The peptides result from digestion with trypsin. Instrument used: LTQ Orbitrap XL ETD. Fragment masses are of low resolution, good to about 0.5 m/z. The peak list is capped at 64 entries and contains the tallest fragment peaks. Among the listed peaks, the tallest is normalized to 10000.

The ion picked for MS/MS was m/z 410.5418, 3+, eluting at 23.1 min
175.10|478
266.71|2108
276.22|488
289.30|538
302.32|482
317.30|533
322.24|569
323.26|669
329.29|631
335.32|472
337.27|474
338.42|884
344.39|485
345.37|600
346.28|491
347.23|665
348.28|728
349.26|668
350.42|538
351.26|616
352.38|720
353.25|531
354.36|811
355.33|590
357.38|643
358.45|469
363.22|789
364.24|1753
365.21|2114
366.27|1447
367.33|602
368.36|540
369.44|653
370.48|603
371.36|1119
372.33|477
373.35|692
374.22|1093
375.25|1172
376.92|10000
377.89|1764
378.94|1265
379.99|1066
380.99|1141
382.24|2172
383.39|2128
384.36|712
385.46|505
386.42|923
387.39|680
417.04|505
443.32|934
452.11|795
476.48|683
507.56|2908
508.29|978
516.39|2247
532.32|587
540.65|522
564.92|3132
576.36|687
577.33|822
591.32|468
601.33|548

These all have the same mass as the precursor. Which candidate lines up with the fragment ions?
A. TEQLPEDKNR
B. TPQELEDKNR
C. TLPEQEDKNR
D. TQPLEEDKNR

Option B. Matches (b and y ions) = 7 for A, 9 for B, 7 for C and 7 for D.

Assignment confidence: 0.99
Ions assigned:
- y1, 175.10
- y4^2+, 266.71
- y2, 289.30
- y9^3+, 376.92
- y8^2+, 516.39
- y4, 532.32
- y9^2+, 564.92